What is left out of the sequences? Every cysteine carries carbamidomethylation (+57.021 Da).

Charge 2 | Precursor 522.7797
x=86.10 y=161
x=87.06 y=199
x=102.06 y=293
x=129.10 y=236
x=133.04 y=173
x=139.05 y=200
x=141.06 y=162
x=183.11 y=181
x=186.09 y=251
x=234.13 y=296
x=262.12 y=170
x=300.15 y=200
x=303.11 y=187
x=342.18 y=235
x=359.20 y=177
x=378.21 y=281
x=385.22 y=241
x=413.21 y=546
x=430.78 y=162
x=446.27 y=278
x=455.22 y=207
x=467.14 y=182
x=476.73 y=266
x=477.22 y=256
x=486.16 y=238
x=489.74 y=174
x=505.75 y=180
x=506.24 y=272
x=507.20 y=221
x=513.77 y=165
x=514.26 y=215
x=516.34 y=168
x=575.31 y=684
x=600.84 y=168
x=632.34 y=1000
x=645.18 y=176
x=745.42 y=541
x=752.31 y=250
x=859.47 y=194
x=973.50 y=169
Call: ANNLGELASR (0.90)
Modified residues: none
Chemical formula: C42H73N15O16
Precursor mass error: +8.5 ppm
Share of listed intensity explained: 48%
Bond coverage: 6 of 9
Source protein: succinate dehydrogenase (sdhA, I3R8D5)
Peptide ends: one end was not made by the enzyme
Order taken from the database: L7-R10
Ion assignments: y4 446.27 | y5 575.31 | y6 632.34 | y7 745.42 | y8 859.47 | y9 973.50 | b2 186.09 | b4 413.21 | a4 385.22 | parent-H2O 2+ 513.77 | parent-NH3 2+ 514.26 | internal-NNL 342.18 | L/I immonium 86.10 | E immonium 102.06

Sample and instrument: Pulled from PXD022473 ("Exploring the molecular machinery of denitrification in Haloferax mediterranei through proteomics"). Origin (species): Haloferax mediterranei ATCC 33500. Conditions of this sample: strain: R-4 (ATCC 33500); material: membrane fraction (detergent micelles); genotype: wild type; treatment: anaerobic with 50 mM nitrate (denitrifying); time: 6 days anaerobic incubation; medium: 20% salt water with 0.5% yeast extract; extract: Triton X-100 solubilised membrane proteins; method: reversed-phase peptide LC, positive ESI QTOF, Auto MS/MS. The proteins underwent trypsin digestion. Fragmentation = CID.